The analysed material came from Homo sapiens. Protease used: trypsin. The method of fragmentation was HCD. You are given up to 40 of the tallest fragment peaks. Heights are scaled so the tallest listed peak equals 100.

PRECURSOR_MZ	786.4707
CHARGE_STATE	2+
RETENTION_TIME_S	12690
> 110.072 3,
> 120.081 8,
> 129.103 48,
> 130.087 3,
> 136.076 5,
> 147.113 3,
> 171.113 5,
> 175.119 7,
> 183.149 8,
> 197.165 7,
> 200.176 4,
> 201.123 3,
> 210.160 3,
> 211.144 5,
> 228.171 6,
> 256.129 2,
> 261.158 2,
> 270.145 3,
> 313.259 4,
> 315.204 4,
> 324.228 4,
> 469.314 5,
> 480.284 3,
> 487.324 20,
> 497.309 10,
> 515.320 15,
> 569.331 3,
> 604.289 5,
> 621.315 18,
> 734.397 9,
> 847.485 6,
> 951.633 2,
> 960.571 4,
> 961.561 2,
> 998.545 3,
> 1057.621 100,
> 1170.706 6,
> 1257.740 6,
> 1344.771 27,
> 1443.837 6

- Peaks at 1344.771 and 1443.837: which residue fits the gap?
  The spacing of 99.066 matches valine (V), whose residue mass is 99.068.

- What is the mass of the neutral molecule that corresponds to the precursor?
  The m/z less the proton mass (1.00728), all multiplied by 2, is 1570.927 Da.

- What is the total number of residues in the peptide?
  The peptide has 13 residues.

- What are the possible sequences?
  {"KVSSLPLLLPYWR": "99%"}

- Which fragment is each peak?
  [(1057.621, "y8"), (1344.771, "y11"), (487.324, "a5"), (621.315, "y4"), (515.320, "b5"), (497.309, "b5-H2O"), (734.397, "y5"), (175.119, "y1"), (1257.740, "y10"), (228.171, "b2"), (1170.706, "y9"), (847.485, "y6"), (1443.837, "y12"), (604.289, "y4-NH3"), (136.076, "Y immonium"), (211.144, "b2-NH3"), (315.204, "b3"), (960.571, "y7"), (200.176, "a2"), (324.228, "int. LPL"), (210.160, "b2-H2O"), (201.123, "int. SL"), (951.633, "b9")]

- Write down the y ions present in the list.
  y1, y4, y5, y6, y7, y8, y9, y10, y11 and y12.

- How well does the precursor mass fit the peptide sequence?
  That is an error of +2.1 ppm, since the calculated m/z is 786.4690.